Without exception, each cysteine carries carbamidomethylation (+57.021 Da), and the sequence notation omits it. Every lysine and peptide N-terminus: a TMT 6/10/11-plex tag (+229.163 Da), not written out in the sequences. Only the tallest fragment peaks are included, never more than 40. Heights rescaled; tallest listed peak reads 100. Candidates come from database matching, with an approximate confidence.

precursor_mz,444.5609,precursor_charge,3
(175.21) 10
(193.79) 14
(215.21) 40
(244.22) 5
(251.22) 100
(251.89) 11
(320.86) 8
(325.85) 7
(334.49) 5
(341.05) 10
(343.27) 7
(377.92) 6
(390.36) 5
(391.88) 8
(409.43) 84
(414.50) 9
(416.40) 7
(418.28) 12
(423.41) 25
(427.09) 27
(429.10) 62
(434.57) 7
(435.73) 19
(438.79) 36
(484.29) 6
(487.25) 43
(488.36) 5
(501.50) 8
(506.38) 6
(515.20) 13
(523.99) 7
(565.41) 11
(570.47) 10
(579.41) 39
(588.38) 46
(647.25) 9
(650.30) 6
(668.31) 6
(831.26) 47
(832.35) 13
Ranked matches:
  RDPSCPSQR: confident
Elemental formula: C50[13C]4H91N18[15N]O18S
Matched intensity: 52%
Protein: CST complex subunit CTC1 (Ctc1, Q5SUQ9)
Measured neutral mass: 1330.661 Da
What each peak is:
m/z 175.21: y_1
m/z 193.79: b_1++
m/z 244.22: y_4++
m/z 251.22: b_2++
m/z 343.27: b_4++
m/z 390.36: y_3
m/z 416.40: y_7++
m/z 423.41: b_5++
m/z 438.79: precursor-H2O+++
m/z 484.29: b_2-NH3
m/z 487.25: y_4
m/z 488.36: y_4 isotope
m/z 501.50: b_2
m/z 506.38: b_7-H2O++
m/z 515.20: b_7++
m/z 570.47: b_8-H2O++ or a_3
m/z 579.41: b_8++
m/z 647.25: y_5
m/z 668.31: b_4-NH3
m/z 831.26: y_7
m/z 832.35: y_7 isotope

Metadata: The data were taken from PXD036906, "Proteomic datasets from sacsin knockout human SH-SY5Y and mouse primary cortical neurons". The biological material was derived from Mus musculus. Digested with trypsin. Fragmented by CID. Expect fragment mass errors of up to 0.5 m/z.